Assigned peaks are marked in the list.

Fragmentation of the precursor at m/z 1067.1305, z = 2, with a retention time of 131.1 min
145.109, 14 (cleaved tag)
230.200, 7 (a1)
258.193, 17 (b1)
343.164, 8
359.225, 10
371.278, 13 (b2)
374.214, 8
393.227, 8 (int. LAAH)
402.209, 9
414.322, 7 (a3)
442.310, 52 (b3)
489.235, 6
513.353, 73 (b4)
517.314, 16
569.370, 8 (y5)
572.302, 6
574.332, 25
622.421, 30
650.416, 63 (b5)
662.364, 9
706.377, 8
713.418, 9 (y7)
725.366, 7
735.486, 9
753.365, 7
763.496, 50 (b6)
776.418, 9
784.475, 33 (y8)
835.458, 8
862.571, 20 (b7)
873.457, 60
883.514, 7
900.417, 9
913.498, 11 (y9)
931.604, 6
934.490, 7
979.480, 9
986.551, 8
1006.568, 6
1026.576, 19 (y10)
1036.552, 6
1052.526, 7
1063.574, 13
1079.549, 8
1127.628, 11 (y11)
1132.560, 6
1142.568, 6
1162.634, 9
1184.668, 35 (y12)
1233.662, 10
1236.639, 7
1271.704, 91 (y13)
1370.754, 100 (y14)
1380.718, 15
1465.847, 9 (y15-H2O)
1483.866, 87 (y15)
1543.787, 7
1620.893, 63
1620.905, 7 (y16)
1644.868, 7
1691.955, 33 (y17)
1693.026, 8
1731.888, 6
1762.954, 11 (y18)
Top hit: [+144.1021]-ILAAHLVSGTLEAGSPIAIR 0.50; [+144.1021]-IIAAHLVSGTLEAGSPIAIR 0.50
The sequence fits with Ile and with Leu.

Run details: The sample was sourced from Acidithiobacillus ferrooxidans ATCC 53993. Cells washed, sonicated; proteins precipitated, reduced (TCEP), alkylated (MMTS), trypsin-digested, iTRAQ 4-plex labelled (114 control, 115 adapted 100 mM CdSO4, 116 75 mM CdSO4 shock), pooled; nanoLC C18 250 min gradient, TripleTOF 5600 IDA. Conditions of this sample: strain: ATCC 53993; material: cells; itraq mix: control (114), adapted to 100 mM CdSO4 (115), 60 min shock in 75 mM CdSO4 (116). Cleaved with trypsin. The instrument used was TripleTOF 5600.